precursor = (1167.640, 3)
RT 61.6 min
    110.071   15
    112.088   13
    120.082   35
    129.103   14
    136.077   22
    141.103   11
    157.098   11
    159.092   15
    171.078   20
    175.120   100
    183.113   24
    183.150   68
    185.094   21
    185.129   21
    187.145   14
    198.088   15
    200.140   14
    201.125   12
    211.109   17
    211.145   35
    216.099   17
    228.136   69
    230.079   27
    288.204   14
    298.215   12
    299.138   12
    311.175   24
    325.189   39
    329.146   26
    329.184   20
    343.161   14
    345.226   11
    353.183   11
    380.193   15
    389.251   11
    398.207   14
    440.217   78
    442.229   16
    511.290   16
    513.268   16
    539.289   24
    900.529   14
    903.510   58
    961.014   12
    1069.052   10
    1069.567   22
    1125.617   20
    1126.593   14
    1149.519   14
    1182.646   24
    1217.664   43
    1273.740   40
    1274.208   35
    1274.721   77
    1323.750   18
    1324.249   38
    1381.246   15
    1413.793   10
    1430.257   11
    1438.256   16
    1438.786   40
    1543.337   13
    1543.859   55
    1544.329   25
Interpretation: LNTSPINDVIAILSEDTFQRPIYAGNAVVTLR - very strong
Elemental formula: C156H254N42O49
Residues the ladder does not order: L1-N2, A11-I12, S14-E15, T17-R20, P21-Y23, A24-V29
Explained peaks: 112.088 is immonium R-NH3, 120.082 is immonium F, 136.077 is immonium Y, 157.098 is internal SP-CO, 175.120 is y1, 183.113 is internal LS-H2O, 183.150 is internal PI-CO, 185.094 is internal SP, 185.129 is internal IA, 198.088 is internal NT-H2O, 200.140 is a2, 201.125 is internal LS, 211.109 is b2-NH3, 211.145 is internal PI, 216.099 is internal NT, 228.136 is b2, 230.079 is internal ND, 288.204 is y2, 298.215 is internal IAI, 311.175 is b3-H2O, 325.189 is internal PIN, 329.146 is internal NDV, 329.184 is b3, 343.161 is internal IND, 389.251 is y3, 398.207 is b4-H2O, 440.217 is internal PIND, 442.229 is internal INDV, 513.268 is b5, 539.289 is internal PINDV, 900.529 is y9, 903.510 is y16++, 961.014 is y17++, 1069.052 is y19++, 1125.617 is y20++, 1217.664 is y22++, 1273.740 is y12, 1274.208 is y23++, 1323.750 is y24++, 1324.249 is y24++ M+1, 1381.246 is y25++, 1438.256 is y26++, 1543.337 is y28++

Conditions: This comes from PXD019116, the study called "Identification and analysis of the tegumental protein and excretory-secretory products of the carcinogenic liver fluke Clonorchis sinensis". The study covers Rattus norvegicus and Clonorchis sinensis. The digesting enzyme was trypsin. Tandem mass spectra were obtained on LTQ Orbitrap Elite.